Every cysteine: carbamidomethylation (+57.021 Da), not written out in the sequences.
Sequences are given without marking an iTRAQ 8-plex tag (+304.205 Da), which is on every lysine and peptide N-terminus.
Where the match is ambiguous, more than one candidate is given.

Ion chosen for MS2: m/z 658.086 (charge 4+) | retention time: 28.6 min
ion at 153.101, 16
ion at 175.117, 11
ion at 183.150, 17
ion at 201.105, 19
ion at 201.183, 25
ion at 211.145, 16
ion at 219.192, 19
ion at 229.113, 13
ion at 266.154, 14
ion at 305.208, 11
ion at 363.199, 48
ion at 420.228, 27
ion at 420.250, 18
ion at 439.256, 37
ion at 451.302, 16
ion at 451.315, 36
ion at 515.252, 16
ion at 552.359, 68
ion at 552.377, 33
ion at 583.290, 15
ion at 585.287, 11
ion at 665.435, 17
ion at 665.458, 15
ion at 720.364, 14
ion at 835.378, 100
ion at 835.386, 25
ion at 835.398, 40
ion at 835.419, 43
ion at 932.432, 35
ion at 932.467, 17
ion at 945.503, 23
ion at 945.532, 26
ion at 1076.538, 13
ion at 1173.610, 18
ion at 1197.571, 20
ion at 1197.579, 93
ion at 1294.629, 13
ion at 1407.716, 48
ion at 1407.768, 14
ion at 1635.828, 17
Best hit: DYHDPPPAPLIDAEELTK
Confidence: 99%
Theoretical neutral mass: 2628.3897 Da | Matched intensity: 43% | Bond coverage: 11 of 17 | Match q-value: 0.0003 | Precursor neutral mass: 2628.315 Da
Peak labels: 363.199 = int(PPPA) | 439.256 = int(PLID) | 451.315 = y_1+ | 515.252 = b_6++ | 552.359 = y_2+ | 665.458 = y_3+ | 720.364 = b_3+ | 835.386 = b_4+ | 932.432 = b_5+ | 1197.579 = b_8+ | 1294.629 = b_9+ | 1407.716 = b_10+ | 1635.828 = b_12+

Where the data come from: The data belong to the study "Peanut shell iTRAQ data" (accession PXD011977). The specimen is from Arachis hypogaea. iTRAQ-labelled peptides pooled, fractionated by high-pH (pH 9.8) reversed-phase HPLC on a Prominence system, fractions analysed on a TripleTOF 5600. Sample details: run type: fraction series; material: shell; extract: high-pH reversed-phase peptide fraction; itraq channels: mixed treatment conditions. Digestion of the proteins employed trypsin. The instrument was TripleTOF 5600.